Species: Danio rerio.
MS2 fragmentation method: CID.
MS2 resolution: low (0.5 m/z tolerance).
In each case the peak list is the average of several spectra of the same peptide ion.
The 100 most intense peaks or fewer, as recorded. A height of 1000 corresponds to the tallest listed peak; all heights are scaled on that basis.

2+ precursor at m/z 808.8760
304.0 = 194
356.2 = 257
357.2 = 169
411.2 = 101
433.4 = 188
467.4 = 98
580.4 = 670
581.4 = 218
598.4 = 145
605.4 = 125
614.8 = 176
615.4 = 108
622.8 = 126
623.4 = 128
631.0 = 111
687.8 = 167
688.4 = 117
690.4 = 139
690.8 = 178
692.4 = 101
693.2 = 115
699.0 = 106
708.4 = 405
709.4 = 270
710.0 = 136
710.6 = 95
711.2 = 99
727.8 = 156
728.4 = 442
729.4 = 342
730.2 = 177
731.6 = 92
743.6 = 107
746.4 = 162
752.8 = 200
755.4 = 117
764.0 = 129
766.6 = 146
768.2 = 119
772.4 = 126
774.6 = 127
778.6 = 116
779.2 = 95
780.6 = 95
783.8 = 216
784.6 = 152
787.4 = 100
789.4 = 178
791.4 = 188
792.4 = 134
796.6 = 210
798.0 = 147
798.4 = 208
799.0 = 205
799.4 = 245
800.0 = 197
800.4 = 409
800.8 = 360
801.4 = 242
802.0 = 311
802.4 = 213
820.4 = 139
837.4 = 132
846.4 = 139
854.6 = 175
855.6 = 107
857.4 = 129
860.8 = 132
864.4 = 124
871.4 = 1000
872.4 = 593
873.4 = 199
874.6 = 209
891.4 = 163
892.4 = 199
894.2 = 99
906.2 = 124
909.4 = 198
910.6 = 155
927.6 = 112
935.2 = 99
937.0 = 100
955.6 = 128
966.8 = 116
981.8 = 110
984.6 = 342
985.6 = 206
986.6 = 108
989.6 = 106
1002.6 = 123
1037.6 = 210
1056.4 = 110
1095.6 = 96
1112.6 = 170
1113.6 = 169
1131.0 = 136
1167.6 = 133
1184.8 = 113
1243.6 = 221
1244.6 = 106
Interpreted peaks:
b3-H2O+ 356.2
y3+ 433.4
y4+ 580.4
y4+ isotope 581.4
a5+ 605.4
b5-H2O+ 615.4
y5-H2O+ 690.4
y5+ 708.4
b6-H2O+ 728.4
b6+ 746.4
precursor-NH3++ 800.8
y6+ 871.4
y6+ isotope 872.4
y7+ 984.6
y7+ isotope 985.6
b8+ 1037.6
y8-NH3+ 1095.6
y8+ 1112.6
b9-NH3+ 1167.6
y9+ 1243.6
y9+ isotope 1244.6
Sequence: ELMMQLYQFEER
Reliability: 0.99
Molecular formula: C71H109N17O22S2 | Calculated mass: 1615.7375 Da | Share of listed intensity explained: 34% | Bond coverage: 7 of 11 | Residues the ladder does not order: E1-M3, E10-R12